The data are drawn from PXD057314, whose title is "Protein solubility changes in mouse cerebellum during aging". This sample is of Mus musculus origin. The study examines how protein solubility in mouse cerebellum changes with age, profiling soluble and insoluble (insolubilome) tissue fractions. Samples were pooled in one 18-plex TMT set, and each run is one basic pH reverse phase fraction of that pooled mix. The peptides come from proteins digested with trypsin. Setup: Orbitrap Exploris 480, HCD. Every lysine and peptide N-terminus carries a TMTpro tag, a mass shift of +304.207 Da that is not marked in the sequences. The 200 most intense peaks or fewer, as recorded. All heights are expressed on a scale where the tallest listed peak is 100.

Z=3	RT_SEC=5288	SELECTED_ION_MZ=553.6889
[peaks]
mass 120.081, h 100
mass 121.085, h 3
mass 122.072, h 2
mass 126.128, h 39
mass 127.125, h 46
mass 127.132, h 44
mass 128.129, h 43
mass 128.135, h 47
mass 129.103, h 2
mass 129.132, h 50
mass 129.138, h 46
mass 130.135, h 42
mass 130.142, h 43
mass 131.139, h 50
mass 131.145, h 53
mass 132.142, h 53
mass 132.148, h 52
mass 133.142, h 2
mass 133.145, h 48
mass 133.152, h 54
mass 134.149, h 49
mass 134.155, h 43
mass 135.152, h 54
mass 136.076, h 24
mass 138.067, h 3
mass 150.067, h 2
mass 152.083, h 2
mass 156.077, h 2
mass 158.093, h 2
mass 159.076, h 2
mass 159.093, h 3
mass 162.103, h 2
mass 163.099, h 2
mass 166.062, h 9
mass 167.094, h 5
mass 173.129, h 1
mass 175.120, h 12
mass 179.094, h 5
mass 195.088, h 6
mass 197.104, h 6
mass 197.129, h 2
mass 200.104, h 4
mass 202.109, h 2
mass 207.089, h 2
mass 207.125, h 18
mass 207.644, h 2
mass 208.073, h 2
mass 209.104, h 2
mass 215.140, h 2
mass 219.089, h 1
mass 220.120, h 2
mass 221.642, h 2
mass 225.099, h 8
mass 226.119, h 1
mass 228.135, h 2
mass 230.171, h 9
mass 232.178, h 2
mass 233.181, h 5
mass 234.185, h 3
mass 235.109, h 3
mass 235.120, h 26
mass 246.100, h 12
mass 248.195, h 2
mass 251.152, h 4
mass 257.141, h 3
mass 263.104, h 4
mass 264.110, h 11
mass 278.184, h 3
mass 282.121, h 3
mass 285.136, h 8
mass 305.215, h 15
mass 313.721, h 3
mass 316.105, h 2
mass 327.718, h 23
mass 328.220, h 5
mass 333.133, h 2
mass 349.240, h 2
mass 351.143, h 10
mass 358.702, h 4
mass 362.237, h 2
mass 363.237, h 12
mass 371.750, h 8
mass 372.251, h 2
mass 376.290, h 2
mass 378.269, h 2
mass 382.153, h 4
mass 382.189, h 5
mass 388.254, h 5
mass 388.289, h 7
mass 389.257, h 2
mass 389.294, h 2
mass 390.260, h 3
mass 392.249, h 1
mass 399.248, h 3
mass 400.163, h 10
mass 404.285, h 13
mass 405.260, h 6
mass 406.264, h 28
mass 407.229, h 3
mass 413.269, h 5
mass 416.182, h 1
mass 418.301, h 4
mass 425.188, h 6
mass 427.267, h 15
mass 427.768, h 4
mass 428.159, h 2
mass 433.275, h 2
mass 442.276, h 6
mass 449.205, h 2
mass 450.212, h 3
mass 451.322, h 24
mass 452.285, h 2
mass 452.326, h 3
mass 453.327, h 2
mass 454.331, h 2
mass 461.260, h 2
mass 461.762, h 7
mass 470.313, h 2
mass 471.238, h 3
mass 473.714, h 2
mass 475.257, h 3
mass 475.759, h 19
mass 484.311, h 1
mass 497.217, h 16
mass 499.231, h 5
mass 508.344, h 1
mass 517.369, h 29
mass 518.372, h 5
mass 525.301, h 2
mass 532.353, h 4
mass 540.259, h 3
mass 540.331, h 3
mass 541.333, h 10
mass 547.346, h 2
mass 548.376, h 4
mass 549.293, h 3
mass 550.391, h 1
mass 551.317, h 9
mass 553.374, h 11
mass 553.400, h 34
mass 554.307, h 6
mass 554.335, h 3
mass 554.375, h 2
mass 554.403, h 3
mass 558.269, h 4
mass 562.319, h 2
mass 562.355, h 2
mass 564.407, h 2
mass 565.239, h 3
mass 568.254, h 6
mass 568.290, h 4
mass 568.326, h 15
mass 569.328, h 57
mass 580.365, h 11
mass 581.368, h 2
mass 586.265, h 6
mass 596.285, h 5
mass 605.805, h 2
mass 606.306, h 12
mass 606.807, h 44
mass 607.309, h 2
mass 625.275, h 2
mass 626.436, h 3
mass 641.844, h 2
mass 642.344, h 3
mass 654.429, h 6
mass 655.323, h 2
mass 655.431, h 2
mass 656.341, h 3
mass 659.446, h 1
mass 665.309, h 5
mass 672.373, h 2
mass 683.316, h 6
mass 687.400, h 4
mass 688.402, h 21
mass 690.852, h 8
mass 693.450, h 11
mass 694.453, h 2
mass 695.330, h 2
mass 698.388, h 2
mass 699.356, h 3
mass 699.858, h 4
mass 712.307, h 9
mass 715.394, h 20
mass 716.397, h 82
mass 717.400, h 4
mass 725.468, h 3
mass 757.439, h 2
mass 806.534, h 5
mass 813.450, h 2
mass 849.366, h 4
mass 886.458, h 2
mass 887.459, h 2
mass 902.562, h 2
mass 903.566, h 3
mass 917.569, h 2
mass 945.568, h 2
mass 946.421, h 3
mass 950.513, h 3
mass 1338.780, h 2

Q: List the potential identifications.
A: VLHAQILEK, firm

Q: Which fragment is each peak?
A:
126.128	tag reporter
127.125	tag reporter
127.132	tag reporter
128.129	tag reporter
128.135	tag reporter
129.132	tag reporter
129.138	tag reporter
130.135	tag reporter
130.142	tag reporter
131.139	tag reporter
131.145	tag reporter
132.142	tag reporter
132.148	tag reporter
133.142	tag reporter
133.145	tag reporter
133.152	tag reporter
134.149	tag reporter
134.155	tag reporter
135.152	tag reporter
305.215	whole tag
327.718	b3++
328.220	b3++ isotope
363.237	b4++
376.290	a1
404.285	b1
427.267	b5++
427.768	b5++ isotope
451.322	y1
452.326	y1 isotope
453.327	y1 2nd isotope
517.369	b2
518.372	b2 isotope
562.355	y2-H2O
580.365	y2
581.368	y2 isotope
626.436	a3
654.429	b3
655.431	b3 isotope
693.450	y3
694.453	y3 isotope
725.468	b4
806.534	y4
917.569	y5-NH3